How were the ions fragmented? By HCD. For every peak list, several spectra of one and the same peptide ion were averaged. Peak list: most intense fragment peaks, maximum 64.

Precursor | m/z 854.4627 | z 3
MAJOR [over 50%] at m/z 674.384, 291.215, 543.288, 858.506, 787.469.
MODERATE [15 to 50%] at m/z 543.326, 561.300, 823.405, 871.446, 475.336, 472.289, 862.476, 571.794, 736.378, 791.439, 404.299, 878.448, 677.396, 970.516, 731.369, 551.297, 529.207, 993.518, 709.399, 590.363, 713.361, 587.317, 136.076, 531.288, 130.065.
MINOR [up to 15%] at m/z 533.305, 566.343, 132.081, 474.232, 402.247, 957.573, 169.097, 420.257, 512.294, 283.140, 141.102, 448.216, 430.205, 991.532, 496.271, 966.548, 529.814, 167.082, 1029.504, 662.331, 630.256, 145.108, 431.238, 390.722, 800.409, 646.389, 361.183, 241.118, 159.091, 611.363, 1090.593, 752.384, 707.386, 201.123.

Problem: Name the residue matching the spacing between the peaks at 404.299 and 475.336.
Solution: The separation is 71.037, consistent with alanine (A) at residue mass 71.037.

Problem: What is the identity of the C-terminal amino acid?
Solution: The residue is lysine (K).

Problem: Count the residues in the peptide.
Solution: 22 amino acid residues.

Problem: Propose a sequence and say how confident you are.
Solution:
#1 (itraq4)-ESSLILAVTPANMDLANSDALK(itraq4) | 0.99

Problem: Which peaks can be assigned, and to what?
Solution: 141.102 -> internal PA-28, 145.108 -> cleaved tag, 169.097 -> internal PA, 201.123 -> internal SL, 283.140 -> internal PAN, 291.215 -> y1, 361.183 -> b2, 404.299 -> y2, 430.205 -> b3-18, 448.216 -> b3, 475.336 -> y3, 529.207 -> internal PANMD, 533.305 -> a4, 543.288 -> b4-18, 561.300 -> b4, 590.363 -> y4, 646.389 -> a5, 674.384 -> b5, 677.396 -> y5, 752.384 -> y13(2+), 787.469 -> b6, 791.439 -> y6, 858.506 -> b7, 862.476 -> y7, 957.573 -> b8, 1090.593 -> y9

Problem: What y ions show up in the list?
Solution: y1, y2, y3, y4, y5, y6, y7, y9 and y13.

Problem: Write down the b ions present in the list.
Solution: b2, b3, b4, b5, b6, b7 and b8.

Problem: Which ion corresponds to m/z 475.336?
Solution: That peak, m/z 475.336, is y3: the last 3 residues (ALK), charge 1+.